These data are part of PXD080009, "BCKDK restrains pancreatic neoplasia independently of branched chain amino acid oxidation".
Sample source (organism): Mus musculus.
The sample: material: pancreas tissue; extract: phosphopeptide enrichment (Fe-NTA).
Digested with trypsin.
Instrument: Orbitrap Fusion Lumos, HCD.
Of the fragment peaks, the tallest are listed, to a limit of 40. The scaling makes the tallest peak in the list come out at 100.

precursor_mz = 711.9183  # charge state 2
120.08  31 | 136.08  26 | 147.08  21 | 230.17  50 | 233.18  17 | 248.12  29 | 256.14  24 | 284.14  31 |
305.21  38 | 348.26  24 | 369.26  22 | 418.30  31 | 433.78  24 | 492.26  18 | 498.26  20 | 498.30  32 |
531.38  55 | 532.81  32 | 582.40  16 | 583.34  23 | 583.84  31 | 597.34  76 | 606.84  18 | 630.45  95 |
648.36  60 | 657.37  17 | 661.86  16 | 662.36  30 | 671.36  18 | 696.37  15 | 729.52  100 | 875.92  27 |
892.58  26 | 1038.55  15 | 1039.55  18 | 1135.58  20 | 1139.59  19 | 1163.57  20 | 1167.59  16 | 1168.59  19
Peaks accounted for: 147.08 [y1]; 248.12 [y2]; 418.30 [b1]; 531.38 [b2]; 630.45 [b3]; 729.52 [b4]; 892.58 [b5]; 136.08 [imm. Y]; 305.21 [intact tag]
Peptide: (tmtpro)-LLVVYPWTQ (near certain, 99%)
PTMs: a TMTpro tag on the N-terminus
Calculated monoisotopic mass: 1421.8243 Da
Precursor error: -1.6 ppm
Explained intensity: 35%
Backbone bonds with an ion: 7 of 8
Neutral mass: 1421.822 Da
Order not shown by the fragments: P6-W7